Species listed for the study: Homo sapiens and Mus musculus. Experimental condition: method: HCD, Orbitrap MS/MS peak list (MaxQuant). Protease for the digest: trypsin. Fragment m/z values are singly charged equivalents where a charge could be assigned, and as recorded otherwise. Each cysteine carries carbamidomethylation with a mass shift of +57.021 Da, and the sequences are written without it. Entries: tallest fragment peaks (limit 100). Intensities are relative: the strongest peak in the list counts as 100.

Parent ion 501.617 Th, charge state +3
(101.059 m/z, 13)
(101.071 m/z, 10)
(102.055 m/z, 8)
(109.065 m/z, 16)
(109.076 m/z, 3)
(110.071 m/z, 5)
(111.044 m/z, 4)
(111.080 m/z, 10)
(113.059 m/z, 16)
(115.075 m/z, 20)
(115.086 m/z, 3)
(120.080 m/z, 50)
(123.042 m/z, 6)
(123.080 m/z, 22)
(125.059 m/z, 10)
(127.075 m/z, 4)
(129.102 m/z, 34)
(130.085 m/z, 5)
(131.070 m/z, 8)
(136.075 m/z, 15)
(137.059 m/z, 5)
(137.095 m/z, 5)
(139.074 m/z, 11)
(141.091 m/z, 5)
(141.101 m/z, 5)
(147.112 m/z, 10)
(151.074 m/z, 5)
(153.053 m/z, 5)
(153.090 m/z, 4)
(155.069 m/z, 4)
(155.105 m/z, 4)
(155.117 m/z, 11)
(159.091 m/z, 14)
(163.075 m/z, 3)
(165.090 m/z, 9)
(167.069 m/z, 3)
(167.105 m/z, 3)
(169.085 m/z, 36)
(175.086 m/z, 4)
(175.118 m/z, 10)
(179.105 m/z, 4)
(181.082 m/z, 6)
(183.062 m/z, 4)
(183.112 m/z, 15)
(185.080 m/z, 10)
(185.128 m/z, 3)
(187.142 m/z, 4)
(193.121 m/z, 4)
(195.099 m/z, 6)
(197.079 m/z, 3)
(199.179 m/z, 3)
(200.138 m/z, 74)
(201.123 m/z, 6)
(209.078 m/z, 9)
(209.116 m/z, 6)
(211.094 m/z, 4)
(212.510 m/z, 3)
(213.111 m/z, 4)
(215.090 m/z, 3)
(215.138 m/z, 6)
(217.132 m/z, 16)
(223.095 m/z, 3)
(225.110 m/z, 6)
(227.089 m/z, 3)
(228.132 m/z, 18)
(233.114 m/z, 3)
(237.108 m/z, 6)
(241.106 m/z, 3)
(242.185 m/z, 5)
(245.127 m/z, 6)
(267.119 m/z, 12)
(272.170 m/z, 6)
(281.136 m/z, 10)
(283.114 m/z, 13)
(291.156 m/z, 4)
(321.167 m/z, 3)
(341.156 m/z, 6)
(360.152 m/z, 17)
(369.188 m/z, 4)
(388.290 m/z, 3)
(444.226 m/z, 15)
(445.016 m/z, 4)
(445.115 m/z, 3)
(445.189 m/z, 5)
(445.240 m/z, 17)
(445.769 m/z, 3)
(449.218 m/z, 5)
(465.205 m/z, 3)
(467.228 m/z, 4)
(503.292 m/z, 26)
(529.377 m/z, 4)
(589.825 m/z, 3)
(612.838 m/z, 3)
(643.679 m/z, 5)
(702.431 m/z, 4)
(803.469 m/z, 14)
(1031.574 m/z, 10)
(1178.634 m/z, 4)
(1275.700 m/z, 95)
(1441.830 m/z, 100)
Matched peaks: y1 (147.112), y3 (388.290), y5 (702.431), y6 (803.469), y8 (1031.574), y9 (1178.634), y9++ (589.825), y10 (1275.700), b2 (228.132), y1-H2O (129.102), y1-NH3 (130.085), y2-H2O (242.185), a2 (200.138), internal-PFD (360.152), imm. Q (101.071), imm. F (120.080), imm. W (159.091)
Putative peptide: NLPFDLTWQKLK
Est. probability: 99%
Formula: C72H111N17O18
Explained intensity: 34%
Backbone bonds with an ion: 7 of 11
Observed mass: 1501.829 Da
Order not shown by the fragments: N1-L2, D5-L6, W8-Q9, K10-L11